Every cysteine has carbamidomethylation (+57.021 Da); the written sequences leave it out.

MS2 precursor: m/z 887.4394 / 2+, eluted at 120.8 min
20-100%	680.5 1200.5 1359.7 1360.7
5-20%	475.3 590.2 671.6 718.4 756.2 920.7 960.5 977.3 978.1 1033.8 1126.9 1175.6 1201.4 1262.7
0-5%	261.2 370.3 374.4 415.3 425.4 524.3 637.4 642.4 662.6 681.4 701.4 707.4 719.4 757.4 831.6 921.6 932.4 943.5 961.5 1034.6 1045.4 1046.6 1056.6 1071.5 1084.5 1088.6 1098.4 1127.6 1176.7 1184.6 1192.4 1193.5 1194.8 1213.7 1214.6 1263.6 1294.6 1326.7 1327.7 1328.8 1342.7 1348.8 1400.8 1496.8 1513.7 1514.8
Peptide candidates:
- DIWPSSQEIQDTINK (0.99)
PTMs: none
Molecular formula: C77H120N20O28
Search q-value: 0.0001
Protein: Aconitate hydratase (acnA, Q6MIH9)
Residues: 589-603
Species: Bdellovibrio bacteriovorus
Precursor neutral mass: 1772.864 Da
Order not fixed by the main ion series: D1-W3, E8-I9, T12-I13, N14-K15
Fragment matches: {"y2": 261.2, "y4": 475.3, "y5": 590.2, "y6": 718.4, "y8": 960.5, "y9": 1088.6, "y10": 1175.6, "y11": 1262.7, "y12": 1359.7, "y12^2": 680.5, "b3": 415.3, "b9": 1056.6, "b10": 1184.6, "b13": 1513.7, "y6-NH3": 701.4, "y9-NH3": 1071.5, "y12-H2O^2": 671.6, "y6 isotope": 719.4, "y8 isotope": 961.5, "y10 isotope": 1176.7, "y11 isotope": 1263.6, "y12 isotope": 1360.7}

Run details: Recorded for this sample: organism: Bdellovibrio bacteriovorus; material: cells; extract: sucrose gradient top fraction (soluble cytosolic proteins); method: LTQ Orbitrap Velos, CID, 120 min stepped gradient. Proteins were cut into peptides with trypsin. Spectra were acquired by CID fragmentation. The fragment scans are low resolution (about ±0.5 m/z).